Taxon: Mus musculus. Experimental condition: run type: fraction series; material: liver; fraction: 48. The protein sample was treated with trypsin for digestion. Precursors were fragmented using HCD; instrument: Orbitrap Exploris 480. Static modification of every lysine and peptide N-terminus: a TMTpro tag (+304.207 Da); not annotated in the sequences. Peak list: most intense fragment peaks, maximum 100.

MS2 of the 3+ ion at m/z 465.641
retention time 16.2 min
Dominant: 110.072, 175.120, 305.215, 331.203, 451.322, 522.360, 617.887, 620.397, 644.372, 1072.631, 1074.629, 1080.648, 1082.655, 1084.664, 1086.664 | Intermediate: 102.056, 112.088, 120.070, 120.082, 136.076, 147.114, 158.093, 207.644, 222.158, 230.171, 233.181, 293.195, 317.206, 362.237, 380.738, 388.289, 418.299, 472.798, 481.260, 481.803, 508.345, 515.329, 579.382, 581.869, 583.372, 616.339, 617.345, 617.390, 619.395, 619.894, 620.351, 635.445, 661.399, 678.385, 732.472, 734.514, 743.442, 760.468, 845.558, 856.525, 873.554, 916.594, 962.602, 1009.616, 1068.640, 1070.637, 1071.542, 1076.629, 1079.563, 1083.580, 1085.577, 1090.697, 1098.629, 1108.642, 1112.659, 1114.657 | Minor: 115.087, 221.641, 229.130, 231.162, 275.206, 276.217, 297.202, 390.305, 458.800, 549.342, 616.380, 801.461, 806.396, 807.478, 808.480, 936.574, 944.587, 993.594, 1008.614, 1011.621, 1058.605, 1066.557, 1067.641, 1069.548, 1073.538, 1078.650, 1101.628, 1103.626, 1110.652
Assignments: [(451.322, "y1"), (522.360, "y2"), (635.445, "y3"), (734.514, "y4"), (231.162, "b1^2"), (661.399, "b3"), (331.203, "b3^2"), (760.468, "b4"), (380.738, "b4^2"), (873.554, "b5"), (944.587, "b6"), (472.798, "b6^2"), (458.800, "y6-18^2"), (515.329, "b2-17"), (644.372, "b3-17"), (743.442, "b4-17"), (856.525, "b5-17"), (732.472, "a4"), (845.558, "a5"), (916.594, "a6"), (102.056, "imm(E)"), (112.088, "imm(R-17)"), (305.215, "cleaved tag")]
Hits:
1) RAEVLAK (strong, 90%)
2) RAEVIAK (very weak, 5%)
Molecular formula: C50[13C]14H113N13[15N]4O16; Calculated mass: 1393.8902 Da; Share of listed intensity explained: 27%; Bonds covered: 5 of 6; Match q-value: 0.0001; Residues whose order the peaks leave open: A2-E3